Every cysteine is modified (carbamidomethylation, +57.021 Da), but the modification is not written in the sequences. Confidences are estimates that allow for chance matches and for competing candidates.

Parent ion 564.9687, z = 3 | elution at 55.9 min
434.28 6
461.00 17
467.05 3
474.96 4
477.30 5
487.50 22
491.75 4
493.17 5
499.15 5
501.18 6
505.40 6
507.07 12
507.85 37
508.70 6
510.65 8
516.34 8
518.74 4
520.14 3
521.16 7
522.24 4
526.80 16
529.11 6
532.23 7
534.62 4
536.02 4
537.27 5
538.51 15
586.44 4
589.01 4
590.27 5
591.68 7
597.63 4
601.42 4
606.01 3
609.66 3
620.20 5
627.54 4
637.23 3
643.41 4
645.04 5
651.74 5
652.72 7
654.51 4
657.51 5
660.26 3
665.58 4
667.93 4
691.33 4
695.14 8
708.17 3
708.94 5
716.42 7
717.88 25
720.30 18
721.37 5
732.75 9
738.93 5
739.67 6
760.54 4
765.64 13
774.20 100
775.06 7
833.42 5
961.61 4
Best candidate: DTFRAELKKSQELQ
Probability correct: 99%
Modified residues: none | Molecular formula: C73H121N21O25 | Precursor mass error: +0.0 ppm | Cleavages seen: 3 of 13 | Source protein: Mitochondrial import inner membrane translocase subunit tim44 (tim44, O60084) | Location: 41-54
Fragment ions: y6 (732.75), b5 (591.68), b13^2 (774.20)

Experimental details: The specimen is from Schizosaccharomyces pombe OY26. The sample: strain: oy26; material: whole cell lysate; extract: in-gel digest with AspN. Peptides were generated by digestion with Asp-N. Instrument: LTQ Orbitrap Elite; fragmentation: CID. MS2 resolution: low (0.5 m/z tolerance).